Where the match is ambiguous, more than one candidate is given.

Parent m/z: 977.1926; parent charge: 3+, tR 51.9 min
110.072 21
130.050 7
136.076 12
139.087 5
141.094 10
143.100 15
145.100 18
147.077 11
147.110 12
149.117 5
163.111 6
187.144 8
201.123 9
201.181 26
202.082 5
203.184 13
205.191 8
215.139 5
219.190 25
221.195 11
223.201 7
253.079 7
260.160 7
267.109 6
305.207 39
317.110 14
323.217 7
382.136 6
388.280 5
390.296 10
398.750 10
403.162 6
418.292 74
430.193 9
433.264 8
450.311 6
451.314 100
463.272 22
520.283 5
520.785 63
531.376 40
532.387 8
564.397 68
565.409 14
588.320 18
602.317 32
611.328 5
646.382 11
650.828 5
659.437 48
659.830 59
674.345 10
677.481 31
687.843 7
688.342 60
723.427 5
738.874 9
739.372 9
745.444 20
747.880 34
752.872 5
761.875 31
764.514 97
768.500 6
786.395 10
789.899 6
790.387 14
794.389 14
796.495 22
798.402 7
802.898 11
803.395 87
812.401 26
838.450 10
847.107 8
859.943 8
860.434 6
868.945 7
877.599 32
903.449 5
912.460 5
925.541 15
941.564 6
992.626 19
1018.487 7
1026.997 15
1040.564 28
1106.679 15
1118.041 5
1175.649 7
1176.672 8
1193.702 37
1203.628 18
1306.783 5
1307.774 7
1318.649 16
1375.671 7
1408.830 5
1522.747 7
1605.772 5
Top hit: (+304.21)-IIQHEDYN(+0.98)GFTISNDISLLK(+304.21) - 50% / (+304.21)-IIQHEDYN(+0.98)GFTLSNDISLLK(+304.21) - 50%
These differ only by I and L, which have the same mass.
Precursor neutral mass: 2928.556 Da
Peak annotations (best match):
- 451.314: y1
- 564.397: y2
- 677.481: y3
- 764.514: y4
- 877.599: y5
- 992.626: y6
- 1106.679: y7
- 1193.702: y8
- 1306.783: y9
- 418.292: b1
- 531.376: b2
- 659.437: b3
- 796.495: b4
- 398.750: b4^2+
- 925.541: b5
- 463.272: b5^2+
- 1040.564: b6
- 520.785: b6^2+
- 1203.628: b7
- 602.317: b7^2+
- 1318.649: b8
- 659.830: b8^2+
- 1375.671: b9
- 688.342: b9^2+
- 1522.747: b10
- 761.875: b10^2+
- 812.401: b11^2+
- 868.945: b12^2+
- 912.460: b13^2+
- 1026.997: b15^2+
- 1176.672: y8-17
- 650.828: b8-18^2+
- 752.872: b10-18^2+
- 1605.772: b11-18
- 803.395: b11-18^2+
- 859.943: b12-18^2+
- 860.434: b12-17^2+
- 903.449: b13-18^2+
- 1018.487: b15-17^2+
- 1118.041: b17-18^2+
- 390.296: a1
- 768.500: a4
- 187.144: internal TI-28
- 201.123: internal IS
- 202.082: internal SN
- 215.139: internal TI
- 267.109: internal HE
- 317.110: internal SND
- 382.136: internal HED
- 430.193: internal ISND
- 110.072: Imm-H
- 136.076: Imm-Y

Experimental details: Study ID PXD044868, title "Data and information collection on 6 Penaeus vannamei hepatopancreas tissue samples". The sample was sourced from Penaeus vannamei. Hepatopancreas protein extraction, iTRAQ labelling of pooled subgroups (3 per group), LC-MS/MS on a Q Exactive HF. Sample details: material: hepatopancreas; treatment: white spot syndrome virus infection; time: 12 h post infection. Peptides were generated by digestion with trypsin. The data come from Q Exactive HF.